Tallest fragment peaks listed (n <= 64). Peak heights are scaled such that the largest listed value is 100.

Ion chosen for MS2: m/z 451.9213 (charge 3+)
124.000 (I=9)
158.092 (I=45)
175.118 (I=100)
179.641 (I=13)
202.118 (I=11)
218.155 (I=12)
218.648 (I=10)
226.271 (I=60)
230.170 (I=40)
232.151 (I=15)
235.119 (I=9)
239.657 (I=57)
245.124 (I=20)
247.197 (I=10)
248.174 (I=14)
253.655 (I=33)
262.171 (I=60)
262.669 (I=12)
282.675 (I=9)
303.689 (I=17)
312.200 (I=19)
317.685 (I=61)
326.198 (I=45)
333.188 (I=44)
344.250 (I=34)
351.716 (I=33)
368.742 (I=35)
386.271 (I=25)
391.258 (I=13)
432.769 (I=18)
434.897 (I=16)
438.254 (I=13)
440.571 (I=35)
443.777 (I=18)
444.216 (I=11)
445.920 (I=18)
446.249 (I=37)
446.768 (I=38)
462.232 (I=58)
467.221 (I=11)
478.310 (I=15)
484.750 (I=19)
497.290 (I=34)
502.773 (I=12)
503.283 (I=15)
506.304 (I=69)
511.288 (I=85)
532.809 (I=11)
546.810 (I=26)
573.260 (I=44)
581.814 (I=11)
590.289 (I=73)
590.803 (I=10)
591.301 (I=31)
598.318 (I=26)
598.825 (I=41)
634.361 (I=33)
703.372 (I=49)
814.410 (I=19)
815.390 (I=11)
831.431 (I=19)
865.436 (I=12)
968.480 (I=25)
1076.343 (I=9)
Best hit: (tmt)-RHQLQEASR
Confidence: 99%
Modified residues: a TMT 6/10/11-plex tag on the N-terminus | Mass error: -4.1 ppm | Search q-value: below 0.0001 | Source protein: Clustered mitochondria protein homolog (CLUH, O75153) | Protein positions: 1263-1271 | Protein's organism: Homo sapiens | Order not shown by the fragments: none
Peaks accounted for: y1-NH3 158.09, y1 175.12, intact tag 230.17, y2-NH3 245.12, b2-NH3++ 253.66, b2++ 262.17, b3-NH3++ 317.69, b3++ 326.20, y3 333.19, b1 386.27, b5-NH3++ 438.25, y4-H2O 444.22, prec-H2O+++ 445.92, prec-NH3+++ 446.25, b5++ 446.77, y4 462.23, y8++ 484.75, b6-NH3++ 502.77, b2-NH3 506.30, b6++ 511.29, b7++ 546.81, y5-NH3 573.26, b8-NH3++ 581.81, y5 590.29, b3-NH3 634.36, y6 703.37, y7-NH3 814.41, y7 831.43, y8 968.48

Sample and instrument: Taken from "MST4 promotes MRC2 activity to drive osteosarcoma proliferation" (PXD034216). Sample origin: Homo sapiens. Sample conditions: strain: SaOS-2; material: osteosarcoma cells; tmt mix: MST4 overexpression and empty vector control, three replicates each. Digestion enzyme: trypsin. Setup: Orbitrap Fusion, HCD.